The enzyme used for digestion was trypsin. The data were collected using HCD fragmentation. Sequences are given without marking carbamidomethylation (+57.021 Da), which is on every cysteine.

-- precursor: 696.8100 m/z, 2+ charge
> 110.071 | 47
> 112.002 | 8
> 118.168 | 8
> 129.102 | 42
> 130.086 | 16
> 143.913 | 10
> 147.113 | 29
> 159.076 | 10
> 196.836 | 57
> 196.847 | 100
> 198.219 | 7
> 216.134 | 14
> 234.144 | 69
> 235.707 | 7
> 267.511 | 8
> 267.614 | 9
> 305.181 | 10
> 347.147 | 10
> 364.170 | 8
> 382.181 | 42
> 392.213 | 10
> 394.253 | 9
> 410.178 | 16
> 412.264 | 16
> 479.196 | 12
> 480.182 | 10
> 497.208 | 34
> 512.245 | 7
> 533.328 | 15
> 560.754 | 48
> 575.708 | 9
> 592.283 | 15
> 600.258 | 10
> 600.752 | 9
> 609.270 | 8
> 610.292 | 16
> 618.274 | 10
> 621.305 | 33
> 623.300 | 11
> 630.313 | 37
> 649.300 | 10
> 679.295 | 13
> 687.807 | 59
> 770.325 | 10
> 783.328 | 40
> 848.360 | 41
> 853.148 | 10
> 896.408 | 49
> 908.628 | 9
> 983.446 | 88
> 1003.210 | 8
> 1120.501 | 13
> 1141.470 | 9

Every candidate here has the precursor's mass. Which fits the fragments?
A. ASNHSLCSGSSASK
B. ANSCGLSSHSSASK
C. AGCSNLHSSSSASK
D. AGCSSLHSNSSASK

Choice A (ASNHSLCSGSSASK). A count of matched b and y ions gives 15 for A, 6 for B, 4 for C and 4 for D.

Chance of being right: 99%
Annotation:
110.071,imm. H
129.102,y(1)-H2O
130.086,y(1)-NH3
147.113,y(1)
159.076,b(2)
216.134,y(2)-H2O
234.144,y(2)
305.181,y(3)
382.181,a(4)
392.213,y(4)
410.178,b(4)
479.196,b(5)-H2O
480.182,b(5)-NH3
497.208,b(5)
560.754,y(11)++
592.283,b(6)-H2O
610.292,b(6)
623.300,y(7)
687.807,precursor-H2O++
770.325,b(7)
783.328,y(8)
896.408,y(9)
983.446,y(10)
1120.501,y(11)
1141.470,b(12)-H2O